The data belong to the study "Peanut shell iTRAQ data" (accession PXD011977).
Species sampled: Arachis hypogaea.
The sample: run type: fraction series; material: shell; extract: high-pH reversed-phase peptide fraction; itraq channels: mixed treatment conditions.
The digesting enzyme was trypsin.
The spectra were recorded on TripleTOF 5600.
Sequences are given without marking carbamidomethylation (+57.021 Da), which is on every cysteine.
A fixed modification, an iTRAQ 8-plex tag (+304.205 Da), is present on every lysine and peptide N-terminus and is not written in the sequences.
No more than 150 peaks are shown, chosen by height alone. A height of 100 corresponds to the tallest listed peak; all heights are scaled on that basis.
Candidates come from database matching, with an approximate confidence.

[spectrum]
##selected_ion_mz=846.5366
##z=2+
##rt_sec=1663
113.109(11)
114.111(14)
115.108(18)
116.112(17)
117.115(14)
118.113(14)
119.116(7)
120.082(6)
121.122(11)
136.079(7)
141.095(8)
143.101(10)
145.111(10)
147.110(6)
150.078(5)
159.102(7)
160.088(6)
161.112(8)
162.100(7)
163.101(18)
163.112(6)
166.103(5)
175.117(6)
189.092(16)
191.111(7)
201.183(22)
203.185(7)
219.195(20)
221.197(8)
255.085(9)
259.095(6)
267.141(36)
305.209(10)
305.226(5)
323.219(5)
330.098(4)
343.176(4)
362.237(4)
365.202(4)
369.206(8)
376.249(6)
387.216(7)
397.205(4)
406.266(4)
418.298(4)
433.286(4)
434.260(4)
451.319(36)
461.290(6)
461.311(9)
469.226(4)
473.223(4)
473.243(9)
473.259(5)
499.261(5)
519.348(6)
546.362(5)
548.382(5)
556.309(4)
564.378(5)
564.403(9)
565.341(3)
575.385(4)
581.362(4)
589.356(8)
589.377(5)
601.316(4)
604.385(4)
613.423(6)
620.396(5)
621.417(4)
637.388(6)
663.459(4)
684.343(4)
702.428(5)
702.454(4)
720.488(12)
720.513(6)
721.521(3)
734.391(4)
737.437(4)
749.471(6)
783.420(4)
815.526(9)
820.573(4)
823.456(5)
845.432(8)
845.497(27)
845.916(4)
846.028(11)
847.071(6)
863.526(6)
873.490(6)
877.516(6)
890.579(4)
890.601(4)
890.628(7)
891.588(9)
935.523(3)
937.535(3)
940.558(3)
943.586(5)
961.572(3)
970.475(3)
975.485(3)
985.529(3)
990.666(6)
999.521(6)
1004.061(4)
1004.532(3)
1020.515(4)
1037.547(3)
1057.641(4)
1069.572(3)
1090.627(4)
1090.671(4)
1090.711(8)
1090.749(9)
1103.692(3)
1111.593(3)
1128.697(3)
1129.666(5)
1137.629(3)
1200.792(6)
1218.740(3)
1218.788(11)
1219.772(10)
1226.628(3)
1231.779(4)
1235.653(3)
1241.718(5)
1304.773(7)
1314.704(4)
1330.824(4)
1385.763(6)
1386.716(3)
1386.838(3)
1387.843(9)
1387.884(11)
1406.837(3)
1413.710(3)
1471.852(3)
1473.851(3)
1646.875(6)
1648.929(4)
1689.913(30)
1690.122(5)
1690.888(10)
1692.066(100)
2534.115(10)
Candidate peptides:
#1 GVQIIQNALK, good, 90%
Modified residues: only the fixed ones
Calculated monoisotopic mass: 1691.0555 Da
Mass error: +1.9 ppm
Matched intensity: 27%
Bond coverage: 9 of 9
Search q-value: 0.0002
Neutral mass: 1691.059 Da
Fragment ions: reporter ion at 113.11; reporter ion at 114.11; reporter ion at 115.11; reporter ion at 116.11; reporter ion at 117.12; reporter ion at 118.11; reporter ion at 119.12; reporter ion at 121.12; b1 at 362.24; y1 at 451.32; b2 at 461.31; y2 at 564.40; b3 at 589.36; b4 at 702.45; y4 at 749.47; b5 at 815.53; b6 at 943.59; b7 at 1057.64; y7 at 1103.69; y8 at 1231.78; y9 at 1330.82; parent at 1692.07